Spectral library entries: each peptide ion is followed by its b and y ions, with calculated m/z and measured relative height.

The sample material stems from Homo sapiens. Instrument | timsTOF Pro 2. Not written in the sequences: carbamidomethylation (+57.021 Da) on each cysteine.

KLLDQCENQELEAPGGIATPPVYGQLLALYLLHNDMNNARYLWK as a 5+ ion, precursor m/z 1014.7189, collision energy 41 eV
565.269 54 b(9) 2+
598.356 46 b(5)
629.790 49 b(10) 2+
686.332 48 b(11) 2+
750.854 100 b(12) 2+
758.387 31 b(6)
786.372 49 b(13) 2+
834.898 25 b(14) 2+
887.429 8 b(7)
891.920 47 b(16) 2+
948.462 37 b(17) 2+
983.981 36 b(18) 2+
1001.472 21 b(8)
1068.046 48 y(17) 2+
1124.588 36 y(18) 2+
1129.531 23 b(9)
1258.573 27 b(10)
1500.700 13 b(12)
1501.789 47 y(25) 2+
1571.737 28 b(13)

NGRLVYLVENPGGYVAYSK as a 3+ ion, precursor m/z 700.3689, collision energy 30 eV
234.145 67 y(2)
471.240 100 y(9) 2+
528.261 58 y(10) 2+
567.314 65 y(5)
642.317 58 y(12) 2+
787.398 58 y(7)
829.925 52 y(15) 2+
844.420 65 y(8)
941.473 14 y(9)
1055.516 30 y(10)
1184.558 69 y(11)

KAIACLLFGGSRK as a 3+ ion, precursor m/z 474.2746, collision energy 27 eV
252.648 5 y(5) 2+
272.649 18 b(5) 2+
303.214 12 y(2)
313.223 12 b(3)
326.182 22 y(6) 2+
382.724 20 y(7) 2+
384.261 33 b(4)
390.246 18 y(3)
447.267 38 y(4)
504.289 68 y(5)
516.289 8 b(10) 2+
519.282 3 y(9) 2+
544.291 41 b(5)
554.800 17 y(10) 2+
611.342 31 y(11) 2+
637.856 9 b(12) 2+
646.861 25 y(12) 2+
651.357 100 y(6)
657.375 85 b(6)
764.441 41 y(7)
770.459 49 b(7)
877.525 10 y(8)
1031.571 3 b(10)
1037.556 8 y(9)
1108.593 4 y(10)

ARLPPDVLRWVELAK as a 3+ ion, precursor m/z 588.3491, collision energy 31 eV
218.150 26 y(2)
325.685 41 b(6) 2+
331.234 20 y(3)
341.230 36 b(3)
451.266 23 y(7) 2+
460.277 12 y(4)
509.811 29 b(9) 2+
557.343 29 y(9) 2+
559.345 10 y(5)
602.851 24 b(10) 2+
650.362 34 b(6)
652.385 57 b(11) 2+
711.909 29 y(12) 2+
716.907 72 b(12) 2+
745.424 14 y(6)
749.430 9 b(7)
768.451 30 y(13) 2+
773.449 100 b(13) 2+
808.967 47 b(14) 2+
1228.705 16 y(10)

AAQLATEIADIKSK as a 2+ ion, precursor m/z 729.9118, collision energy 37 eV
234.145 84 y(2)
271.140 88 b(3)
362.240 100 y(3)
384.224 57 b(4)
455.261 83 b(5)
556.309 67 b(6)
590.351 72 y(5)
661.388 78 y(6)
685.352 61 b(7)
774.472 41 y(7)
903.515 45 y(8)
1004.562 71 y(9)
1075.599 46 y(10)
1188.683 62 y(11)

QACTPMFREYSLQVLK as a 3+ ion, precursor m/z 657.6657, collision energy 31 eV
359.265 33 y(3)
360.134 39 b(3)
461.181 22 b(4)
487.324 23 y(4)
568.327 35 y(9) 2+
600.408 3 y(5)
641.861 61 y(10) 2+
687.440 25 y(6)
707.382 36 y(11) 2+
742.837 29 b(12) 2+
755.908 100 y(12) 2+
806.432 31 y(13) 2+
850.503 17 y(7)
856.400 23 b(14) 2+
886.447 50 y(14) 2+
921.966 24 y(15) 2+

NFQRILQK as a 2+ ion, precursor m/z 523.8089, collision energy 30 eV
262.119 48 b(2)
275.171 43 y(2)
388.255 60 y(3)
390.177 28 b(3)
501.340 6 y(4)
546.278 72 b(4)
657.441 16 y(5)
659.362 57 b(5)
772.446 97 b(6)
785.499 100 y(6)
900.505 77 b(7)
932.568 22 y(7)

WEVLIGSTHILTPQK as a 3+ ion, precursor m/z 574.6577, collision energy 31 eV
316.129 78 b(2)
372.224 53 y(3)
473.272 81 y(4)
541.304 59 y(10) 2+
597.846 75 y(11) 2+
654.388 100 y(12) 2+
698.387 46 b(6)
699.440 71 y(6)
1081.600 40 y(10)

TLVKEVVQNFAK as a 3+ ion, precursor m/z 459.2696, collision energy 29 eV
218.150 11 y(2)
314.207 27 b(3)
365.218 43 y(3)
442.302 31 b(4)
479.261 62 y(4)
531.801 39 y(9) 2+
571.345 16 b(5)
581.335 51 y(10) 2+
607.320 72 y(5)
637.877 42 y(11) 2+
670.413 100 b(6)
706.388 67 y(6)
769.482 34 b(7)
805.457 52 y(7)
934.499 74 y(8)
1011.583 23 b(9)
1062.594 29 y(9)

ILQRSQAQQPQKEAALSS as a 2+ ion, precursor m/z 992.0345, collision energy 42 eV
577.283 53 y(6)
598.367 42 b(5)
797.463 78 b(7)
925.521 71 b(8)
930.489 71 y(9)
1053.580 100 b(9)
1257.643 54 y(12)
1278.691 32 b(11)

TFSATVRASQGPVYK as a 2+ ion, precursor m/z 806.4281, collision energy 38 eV
921.479 68 b(9)
1049.537 45 b(10)
1106.559 78 b(11)
1276.701 44 y(12)
1302.680 100 b(13)
1465.743 76 b(14)

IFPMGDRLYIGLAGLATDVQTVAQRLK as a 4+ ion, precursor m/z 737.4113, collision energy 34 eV
260.197 28 y(2)
261.160 25 b(2)
358.213 20 b(3)
416.298 46 y(3)
472.288 34 y(8) 2+
521.822 22 y(9) 2+
544.357 15 y(4)
547.279 15 b(9) 2+
603.821 20 b(10) 2+
615.394 31 y(5)
629.859 37 y(11) 2+
632.331 21 b(11) 2+
661.301 8 b(6)
665.378 26 y(12) 2+
688.873 8 b(12) 2+
714.462 29 y(6)
721.920 32 y(13) 2+
724.392 27 b(13) 2+
750.431 57 y(14) 2+
752.903 24 b(14) 2+
785.949 100 y(15) 2+
809.445 17 b(15) 2+
815.510 41 y(7)
817.403 12 b(7)
871.002 26 y(17) 2+
927.544 16 y(18) 2+
930.487 7 b(8)
943.568 21 y(8)
1009.076 27 y(19) 2+
1042.637 19 y(9)
1093.550 8 b(9)
1157.664 15 y(10)
1206.634 17 b(10)
1258.711 8 y(11)
1263.655 18 b(11)
1329.749 6 y(12)
1376.740 7 b(12)
1499.854 13 y(14)